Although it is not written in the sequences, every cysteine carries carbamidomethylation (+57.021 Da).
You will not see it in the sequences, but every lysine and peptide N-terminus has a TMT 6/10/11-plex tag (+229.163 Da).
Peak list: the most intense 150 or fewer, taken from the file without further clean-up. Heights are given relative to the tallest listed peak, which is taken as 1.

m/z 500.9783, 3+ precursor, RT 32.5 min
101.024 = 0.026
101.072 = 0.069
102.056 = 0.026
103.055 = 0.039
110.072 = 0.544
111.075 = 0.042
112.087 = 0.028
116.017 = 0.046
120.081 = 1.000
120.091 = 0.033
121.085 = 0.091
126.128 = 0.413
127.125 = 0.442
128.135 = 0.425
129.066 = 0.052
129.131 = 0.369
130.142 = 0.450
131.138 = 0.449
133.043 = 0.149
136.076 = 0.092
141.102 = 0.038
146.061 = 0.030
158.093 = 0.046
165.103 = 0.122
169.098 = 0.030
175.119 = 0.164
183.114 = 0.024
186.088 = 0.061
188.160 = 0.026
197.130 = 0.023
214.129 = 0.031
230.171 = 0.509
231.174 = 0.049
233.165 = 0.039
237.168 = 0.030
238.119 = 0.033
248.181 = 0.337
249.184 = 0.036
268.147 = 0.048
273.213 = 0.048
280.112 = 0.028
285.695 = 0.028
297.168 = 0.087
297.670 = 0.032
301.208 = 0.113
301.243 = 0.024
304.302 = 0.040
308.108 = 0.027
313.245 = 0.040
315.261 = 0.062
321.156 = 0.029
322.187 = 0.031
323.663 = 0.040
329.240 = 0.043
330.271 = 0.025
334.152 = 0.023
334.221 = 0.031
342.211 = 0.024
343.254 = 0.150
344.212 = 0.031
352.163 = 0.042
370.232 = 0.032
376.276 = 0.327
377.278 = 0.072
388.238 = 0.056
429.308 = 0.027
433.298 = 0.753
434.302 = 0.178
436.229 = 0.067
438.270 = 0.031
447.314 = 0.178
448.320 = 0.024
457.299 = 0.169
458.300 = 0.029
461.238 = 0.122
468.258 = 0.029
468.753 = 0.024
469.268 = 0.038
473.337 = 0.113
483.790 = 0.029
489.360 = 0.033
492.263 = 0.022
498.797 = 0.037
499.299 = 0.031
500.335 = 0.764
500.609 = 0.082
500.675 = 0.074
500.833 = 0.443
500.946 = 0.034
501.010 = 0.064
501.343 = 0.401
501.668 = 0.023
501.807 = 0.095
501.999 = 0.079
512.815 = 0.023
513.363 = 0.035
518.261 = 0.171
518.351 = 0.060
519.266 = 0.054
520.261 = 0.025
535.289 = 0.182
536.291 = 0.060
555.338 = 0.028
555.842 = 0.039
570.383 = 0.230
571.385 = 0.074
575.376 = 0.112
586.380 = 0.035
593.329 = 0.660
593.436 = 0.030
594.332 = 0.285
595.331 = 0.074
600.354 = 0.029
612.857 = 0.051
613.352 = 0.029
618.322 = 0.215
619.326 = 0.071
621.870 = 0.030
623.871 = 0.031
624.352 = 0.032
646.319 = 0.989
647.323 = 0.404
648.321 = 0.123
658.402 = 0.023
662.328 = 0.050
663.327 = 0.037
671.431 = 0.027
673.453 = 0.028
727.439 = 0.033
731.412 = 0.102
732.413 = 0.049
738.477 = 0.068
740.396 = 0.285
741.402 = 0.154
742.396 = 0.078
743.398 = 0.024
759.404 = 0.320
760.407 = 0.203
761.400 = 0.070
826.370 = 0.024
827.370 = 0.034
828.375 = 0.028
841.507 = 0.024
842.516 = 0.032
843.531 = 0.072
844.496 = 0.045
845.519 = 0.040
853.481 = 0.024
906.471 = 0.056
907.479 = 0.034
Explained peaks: 126.13: reporter ion | 127.13: reporter ion | 128.14: reporter ion | 129.13: reporter ion | 130.14: reporter ion | 131.14: reporter ion | 230.17: intact tag | 231.17: intact tag isotope | 344.21: b1+ | 376.28: y1+ | 377.28: y1+ isotope | 429.31: a2+ | 447.31: y2+ | 448.32: y2+ isotope | 457.30: b2+ | 458.30: b2+ isotope | 518.35: y3+ | 570.38: b3+ | 571.39: b3+ isotope | 575.38: y4+ | 658.40: y5-H2O+ | 738.48: b5+
Call: NIIPASTGAAK (0.90)
Mods: only the fixed ones
Molecular formula: C61[13C]8H119N15[15N]2O19
Monoisotopic mass: 1499.9077 Da
Mass error: +3.6 ppm
Intensity explained: 25%
Bonds covered: 8 of 10
Precursor neutral mass: 1499.913 Da
Residues whose order the peaks leave open: P4-A5, S6-T7
Likely co-fragmented peptide: ACGQIFCGK, 3+, precursor 500.27. Ions: 433.30: y2+ | 461.24: b2+ | 518.26: b3+ | 593.33: y3+ | 646.32: b4+ | 740.40: y4+ | 759.40: b5+ | 853.48: y5+ | 906.47: b6+

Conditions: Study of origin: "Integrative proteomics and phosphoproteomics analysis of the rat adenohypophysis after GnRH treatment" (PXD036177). Sample source (organism): Rattus norvegicus. Cleaved with trypsin. Acquisition details: instrument Q Exactive HF, fragmentation HCD.